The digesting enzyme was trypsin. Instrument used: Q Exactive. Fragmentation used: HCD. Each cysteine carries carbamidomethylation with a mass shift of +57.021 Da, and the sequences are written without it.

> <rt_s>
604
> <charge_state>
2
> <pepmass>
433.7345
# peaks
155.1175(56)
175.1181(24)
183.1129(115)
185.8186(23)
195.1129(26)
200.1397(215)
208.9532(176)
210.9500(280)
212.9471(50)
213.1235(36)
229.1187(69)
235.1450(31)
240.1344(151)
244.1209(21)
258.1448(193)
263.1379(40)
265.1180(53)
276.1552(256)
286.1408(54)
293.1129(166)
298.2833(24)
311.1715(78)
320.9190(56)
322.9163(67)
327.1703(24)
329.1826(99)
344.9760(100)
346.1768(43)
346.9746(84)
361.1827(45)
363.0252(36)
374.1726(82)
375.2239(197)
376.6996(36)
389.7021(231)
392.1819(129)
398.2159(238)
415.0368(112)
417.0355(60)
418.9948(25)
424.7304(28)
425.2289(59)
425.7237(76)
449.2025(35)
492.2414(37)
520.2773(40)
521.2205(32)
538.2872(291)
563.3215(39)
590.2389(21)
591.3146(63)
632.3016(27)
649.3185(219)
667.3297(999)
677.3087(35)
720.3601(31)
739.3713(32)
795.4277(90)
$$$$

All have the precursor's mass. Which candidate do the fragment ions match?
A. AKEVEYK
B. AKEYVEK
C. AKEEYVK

It is B, AKEYVEK. A count of matched b and y ions gives 7 for A, 11 for B and 7 for C.

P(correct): 99%
Ion assignments:
276.1552 → y2
375.2239 → y3
538.2872 → y4
667.3297 → y5
795.4277 → y6
398.2159 → y6^2
200.1397 → b2
329.1826 → b3
492.2414 → b4
591.3146 → b5
720.3601 → b6
258.1448 → y2-H2O
520.2773 → y4-H2O
649.3185 → y5-H2O
389.7021 → y6-NH3^2
183.1129 → b2-NH3
311.1715 → b3-H2O
563.3215 → a5
424.7304 → parent-H2O^2
229.1187 → int VE
235.1450 → int YV-CO
263.1379 → int YV
265.1180 → int EY-CO
293.1129 → int EY
374.1726 → int EYV-H2O
392.1819 → int EYV
521.2205 → int EYVE